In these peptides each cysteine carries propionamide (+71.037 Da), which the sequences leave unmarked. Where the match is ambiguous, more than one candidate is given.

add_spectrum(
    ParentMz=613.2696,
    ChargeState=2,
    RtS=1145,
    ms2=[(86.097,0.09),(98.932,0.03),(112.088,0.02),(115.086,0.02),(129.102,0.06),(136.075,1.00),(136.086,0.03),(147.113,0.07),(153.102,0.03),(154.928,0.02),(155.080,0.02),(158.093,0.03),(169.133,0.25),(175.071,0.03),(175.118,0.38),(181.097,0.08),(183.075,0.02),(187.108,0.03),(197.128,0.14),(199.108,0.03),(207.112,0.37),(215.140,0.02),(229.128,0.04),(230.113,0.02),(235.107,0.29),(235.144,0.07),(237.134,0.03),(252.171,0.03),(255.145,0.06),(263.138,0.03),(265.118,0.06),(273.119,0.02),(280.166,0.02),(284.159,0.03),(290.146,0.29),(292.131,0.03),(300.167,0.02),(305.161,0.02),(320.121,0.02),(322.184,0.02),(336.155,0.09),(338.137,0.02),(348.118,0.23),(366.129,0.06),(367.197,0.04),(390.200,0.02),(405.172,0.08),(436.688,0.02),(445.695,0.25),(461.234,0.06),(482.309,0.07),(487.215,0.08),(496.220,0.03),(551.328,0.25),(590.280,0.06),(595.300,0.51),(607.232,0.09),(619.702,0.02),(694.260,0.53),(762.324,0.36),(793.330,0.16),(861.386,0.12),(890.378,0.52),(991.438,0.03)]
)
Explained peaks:
- 112.09: imm. R-NH3
- 136.08: imm. Y
- 158.09: y1-NH3
- 169.13: internal PV-CO
- 175.07: internal SS
- 175.12: y1
- 181.10: internal TP-H2O
- 187.11: internal VS
- 197.13: internal PV
- 199.11: internal TP
- 207.11: a2
- 235.11: b2
- 265.12: internal YT
- 273.12: y2-NH3
- 284.16: internal PVS
- 290.15: y2
- 336.16: b3
- 405.17: y3
- 436.69: y8-H2O^2+
- 445.70: y8^2+
- 487.22: y9-H2O^2+
- 496.22: y9^2+
- 607.23: y5
- 694.26: y6
- 793.33: y7
- 890.38: y8
- 991.44: y9
Peptide candidates: {"AYTPVSSDDDR": "99%"}
Modifications: none
Molecular formula: C50H76N14O22
Bonds covered: 8 of 10
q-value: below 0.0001
Protein match: NADH-cytochrome b5 reductase 2 (CYB5R2, Q6BCY4)
Position in protein: 68-78
Species: Homo sapiens
Order taken from the database: A1-Y2, S7-D8

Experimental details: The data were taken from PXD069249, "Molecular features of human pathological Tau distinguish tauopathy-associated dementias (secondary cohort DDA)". The sample comes from Homo sapiens. Sample conditions: material: brain tissue, Brodmann area 39; extract: sarkosyl-insoluble fraction; clinical group: corticobasal degeneration. Protein cleavage by trypsin. Instrument = Q Exactive HF; fragmentation = HCD.